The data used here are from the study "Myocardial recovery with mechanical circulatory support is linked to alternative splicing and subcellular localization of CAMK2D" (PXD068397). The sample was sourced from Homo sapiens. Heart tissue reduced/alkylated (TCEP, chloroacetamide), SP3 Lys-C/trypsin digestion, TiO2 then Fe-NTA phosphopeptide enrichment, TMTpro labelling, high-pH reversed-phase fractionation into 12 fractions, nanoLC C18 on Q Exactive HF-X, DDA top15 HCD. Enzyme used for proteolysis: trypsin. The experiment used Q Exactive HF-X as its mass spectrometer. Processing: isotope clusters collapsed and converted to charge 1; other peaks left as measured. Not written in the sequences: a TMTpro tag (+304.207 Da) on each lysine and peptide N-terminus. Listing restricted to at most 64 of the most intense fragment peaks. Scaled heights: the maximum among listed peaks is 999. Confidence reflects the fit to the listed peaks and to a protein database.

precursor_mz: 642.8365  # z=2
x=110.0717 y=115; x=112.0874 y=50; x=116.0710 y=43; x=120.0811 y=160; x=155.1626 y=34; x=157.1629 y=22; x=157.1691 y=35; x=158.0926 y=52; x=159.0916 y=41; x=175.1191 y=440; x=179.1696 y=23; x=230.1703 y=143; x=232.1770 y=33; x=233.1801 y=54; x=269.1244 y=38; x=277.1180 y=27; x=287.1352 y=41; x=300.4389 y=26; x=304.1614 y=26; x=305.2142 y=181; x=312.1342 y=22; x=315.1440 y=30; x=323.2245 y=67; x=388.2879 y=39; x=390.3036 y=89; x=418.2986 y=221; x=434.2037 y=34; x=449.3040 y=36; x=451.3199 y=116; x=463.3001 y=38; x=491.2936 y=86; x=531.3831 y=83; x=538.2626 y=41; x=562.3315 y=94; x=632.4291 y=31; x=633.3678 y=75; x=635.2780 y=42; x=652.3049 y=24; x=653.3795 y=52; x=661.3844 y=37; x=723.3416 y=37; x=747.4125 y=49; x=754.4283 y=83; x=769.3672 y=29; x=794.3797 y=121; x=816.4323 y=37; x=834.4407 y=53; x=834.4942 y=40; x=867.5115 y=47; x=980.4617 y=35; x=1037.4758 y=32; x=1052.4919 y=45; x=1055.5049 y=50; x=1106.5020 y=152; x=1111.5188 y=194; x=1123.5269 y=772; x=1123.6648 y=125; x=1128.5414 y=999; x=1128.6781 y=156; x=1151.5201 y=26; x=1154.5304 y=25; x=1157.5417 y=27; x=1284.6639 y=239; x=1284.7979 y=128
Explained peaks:
- 175.1191: y1 +R
- 304.1614: y2 +E
- 538.2626: y4 +SF
- 652.3049: y5 +N
- 723.3416: y6 +A
- 794.3797: y7 +A
- 491.2936: b1 +W
- 562.3315: b2 +A
- 633.3678: b3 +A
- 747.4125: b4 +N
- 834.4407: b5 +S
- 158.0926: y1-NH3
- 287.1352: y2-NH3
- 434.2037: y3-NH3
- 635.2780: y5-NH3
- 816.4323: b5-H2O
- 463.3001: a1
- 1284.6639: p
- 112.0874: imm R-NH3
- 120.0811: imm F
- 159.0916: imm W
- 305.2142: tag ion
Best hit: WAANSFER (high, 99%)
Molecular formula: C52[13C]7H86N14[15N]2O16
Matched intensity: 31%
Bond coverage: 7 of 7
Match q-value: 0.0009